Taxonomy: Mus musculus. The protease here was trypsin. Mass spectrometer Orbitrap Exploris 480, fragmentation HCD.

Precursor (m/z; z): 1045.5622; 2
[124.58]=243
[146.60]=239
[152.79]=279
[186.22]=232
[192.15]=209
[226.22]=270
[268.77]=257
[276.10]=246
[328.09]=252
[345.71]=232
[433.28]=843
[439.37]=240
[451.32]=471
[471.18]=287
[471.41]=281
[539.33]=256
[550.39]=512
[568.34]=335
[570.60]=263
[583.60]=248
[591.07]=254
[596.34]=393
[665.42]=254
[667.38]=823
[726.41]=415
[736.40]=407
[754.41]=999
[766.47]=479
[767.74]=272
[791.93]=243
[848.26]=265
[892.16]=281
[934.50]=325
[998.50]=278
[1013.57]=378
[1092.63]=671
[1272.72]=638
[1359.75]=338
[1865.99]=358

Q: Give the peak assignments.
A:
433.28 b1
451.32 y1
550.39 y2
568.34 a2
596.34 b2
665.42 y3
667.38 b3
726.41 a4
736.40 b4-H2O
754.41 b4
766.47 y4
934.50 b6-CH4SO
998.50 b6
1013.57 parent-CH4SO++
1092.63 y7
1272.72 y9-CH4SO
1359.75 y10-CH4SO

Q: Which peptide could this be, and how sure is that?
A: (+304.21)-QYASPM(+15.99)PTQTDVK(+304.21)
Conf.: 99%
Next best: -

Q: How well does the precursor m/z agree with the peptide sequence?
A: +4.2 ppm, based on a calculated m/z of 1045.5578.

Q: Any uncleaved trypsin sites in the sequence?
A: No missed cleavages.